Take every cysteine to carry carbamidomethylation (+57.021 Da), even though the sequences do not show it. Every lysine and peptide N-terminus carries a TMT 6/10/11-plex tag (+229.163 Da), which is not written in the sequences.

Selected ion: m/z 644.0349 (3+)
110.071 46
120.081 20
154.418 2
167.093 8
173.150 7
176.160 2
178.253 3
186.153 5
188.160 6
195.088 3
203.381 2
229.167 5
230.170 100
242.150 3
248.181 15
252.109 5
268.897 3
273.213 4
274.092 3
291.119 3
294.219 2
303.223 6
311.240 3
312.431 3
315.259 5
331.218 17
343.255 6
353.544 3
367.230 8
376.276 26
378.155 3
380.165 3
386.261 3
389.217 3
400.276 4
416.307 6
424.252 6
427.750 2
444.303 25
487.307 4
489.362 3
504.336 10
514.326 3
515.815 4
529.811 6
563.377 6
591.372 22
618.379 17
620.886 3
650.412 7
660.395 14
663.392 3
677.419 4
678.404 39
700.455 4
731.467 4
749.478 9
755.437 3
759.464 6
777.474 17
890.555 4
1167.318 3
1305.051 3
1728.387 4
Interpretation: TLFSVINNGHNQK - high, 99%
Modifications: only the fixed ones
Intensity explained: 72%
Bond coverage: 10 of 12
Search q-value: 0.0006
Source protein: Sister chromatid cohesion protein PDS5 homolog B (PDS5B, Q9NTI5)
Protein's organism: Homo sapiens
Neutral mass: 1929.083 Da
Order not fixed by the main ion series: N7-G9
Fragment assignments:
110.071 46 imm. H
120.081 20 imm. F
154.418 2 unknown
167.093 8 internal GH-CO
173.150 7 unknown
176.160 2 unknown
178.253 3 unknown
186.153 5 unknown
188.160 6 unknown
195.088 3 internal GH
203.381 2 unknown
229.167 5 unknown
230.170 100 cleaved tag
242.150 3 unknown
248.181 15 unknown
252.109 5 internal HN
268.897 3 unknown
273.213 4 unknown
274.092 3 unknown
291.119 3 unknown
294.219 2 unknown
303.223 6 a1
311.240 3 unknown
312.431 3 unknown
315.259 5 unknown
331.218 17 b1
343.255 6 unknown
353.544 3 unknown
367.230 8 unknown
376.276 26 y1
378.155 3 unknown
380.165 3 unknown
386.261 3 unknown
389.217 3 unknown
400.276 4 unknown
416.307 6 a2
424.252 6 unknown
427.750 2 unknown
444.303 25 b2
487.307 4 y2-NH3
489.362 3 unknown
504.336 10 y2
514.326 3 unknown
515.815 4 unknown
529.811 6 unknown
563.377 6 a3
591.372 22 b3
618.379 17 y3
620.886 3 unknown
650.412 7 a4
660.395 14 b4-H2O
663.392 3 unknown
677.419 4 unknown
678.404 39 b4
700.455 4 unknown
731.467 4 unknown
749.478 9 a5
755.437 3 y4
759.464 6 b5-H2O
777.474 17 b5
890.555 4 b6
1167.318 3 unknown
1305.051 3 unknown
1728.387 4 unknown

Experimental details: Source species: Homo sapiens. Sample conditions: material: secretome (cell culture supernatant). Digested with trypsin. The instrument in this experiment was Q Exactive.